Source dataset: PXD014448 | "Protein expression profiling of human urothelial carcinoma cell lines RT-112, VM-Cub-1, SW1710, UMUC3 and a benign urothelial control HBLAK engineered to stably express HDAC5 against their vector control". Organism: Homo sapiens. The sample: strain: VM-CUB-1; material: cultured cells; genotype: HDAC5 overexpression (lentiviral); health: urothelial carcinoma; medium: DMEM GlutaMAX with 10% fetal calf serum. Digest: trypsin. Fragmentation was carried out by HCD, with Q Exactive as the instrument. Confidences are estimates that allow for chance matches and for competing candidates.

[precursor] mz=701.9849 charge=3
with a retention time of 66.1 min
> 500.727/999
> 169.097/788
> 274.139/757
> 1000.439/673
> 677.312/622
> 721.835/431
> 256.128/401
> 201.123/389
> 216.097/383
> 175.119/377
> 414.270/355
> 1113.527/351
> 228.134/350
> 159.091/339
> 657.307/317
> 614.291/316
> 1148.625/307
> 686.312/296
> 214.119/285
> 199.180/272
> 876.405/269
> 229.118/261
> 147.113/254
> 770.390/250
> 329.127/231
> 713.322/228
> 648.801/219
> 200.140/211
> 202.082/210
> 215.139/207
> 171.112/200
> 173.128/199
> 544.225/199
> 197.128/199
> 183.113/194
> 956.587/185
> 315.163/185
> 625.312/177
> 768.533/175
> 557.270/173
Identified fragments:
  274.139 y3 +PAS
  544.225 b4
  657.307 b5 +I
  770.390 b6 +I
  1000.439 b8 +DD
  500.727 b8^2
  1113.527 b9 +I
  557.270 b9^2
  614.291 b10^2 +N
  686.312 b12^2 +SG
  721.835 b13^2 +A
  256.128 y3-18
  648.801 b11-18^2
  677.312 b12-18^2
  713.322 b13-17^2
  169.097 int. PA
  171.112 int. AV
  200.140 int. IN-28
  201.123 int. DI-28
  202.082 int. NS
  216.097 int. SGA
  228.134 int. IN
  229.118 int. DI
  315.163 int. INS
  329.127 int. C[Carbamidomethyl]PA
What it could be:
  [Carbamidomethyl]-HPHDIIDDINSGAVEC[Carbamidomethyl]PAS: possible, 40%
  HPH[Carbamidomethyl]DIIDDINSGAVEC[Carbamidomethyl]PAS: unlikely, 15%
  H[Carbamidomethyl]PHDIIDDINSGAVEC[Carbamidomethyl]PAS: unlikely, 15%
  something else: unlikely, 30%
Neutral mass: 2102.933 Da